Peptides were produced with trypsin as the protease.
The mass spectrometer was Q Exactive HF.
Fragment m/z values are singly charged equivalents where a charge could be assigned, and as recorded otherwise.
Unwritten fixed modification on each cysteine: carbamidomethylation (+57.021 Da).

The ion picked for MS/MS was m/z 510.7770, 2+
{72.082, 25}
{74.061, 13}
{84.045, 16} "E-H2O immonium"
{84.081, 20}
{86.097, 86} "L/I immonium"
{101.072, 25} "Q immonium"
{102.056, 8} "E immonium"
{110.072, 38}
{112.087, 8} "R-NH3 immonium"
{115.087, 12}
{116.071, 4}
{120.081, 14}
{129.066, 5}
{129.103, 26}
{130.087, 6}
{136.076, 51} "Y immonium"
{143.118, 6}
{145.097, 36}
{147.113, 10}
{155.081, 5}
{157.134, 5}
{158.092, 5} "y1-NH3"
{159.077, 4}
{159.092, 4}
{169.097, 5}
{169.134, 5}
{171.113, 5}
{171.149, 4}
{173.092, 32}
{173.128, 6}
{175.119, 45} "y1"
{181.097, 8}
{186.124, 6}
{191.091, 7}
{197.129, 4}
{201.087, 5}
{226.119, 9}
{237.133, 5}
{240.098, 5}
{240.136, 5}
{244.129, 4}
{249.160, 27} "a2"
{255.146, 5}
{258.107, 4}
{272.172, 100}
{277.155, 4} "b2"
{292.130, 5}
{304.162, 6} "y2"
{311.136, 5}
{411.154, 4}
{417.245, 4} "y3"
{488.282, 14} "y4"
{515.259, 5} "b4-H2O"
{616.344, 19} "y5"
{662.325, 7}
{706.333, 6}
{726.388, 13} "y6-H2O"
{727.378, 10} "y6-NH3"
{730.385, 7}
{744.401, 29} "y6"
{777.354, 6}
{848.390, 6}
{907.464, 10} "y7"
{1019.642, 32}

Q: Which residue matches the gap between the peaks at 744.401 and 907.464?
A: gap=163.063; residue=tyrosine (Y); residue mass=163.063

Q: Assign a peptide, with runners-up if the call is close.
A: LYQQAIER, probability 99%

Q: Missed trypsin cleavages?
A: No missed cleavages.

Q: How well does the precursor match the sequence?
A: Expected m/z 510.7773; deviation -0.5 ppm.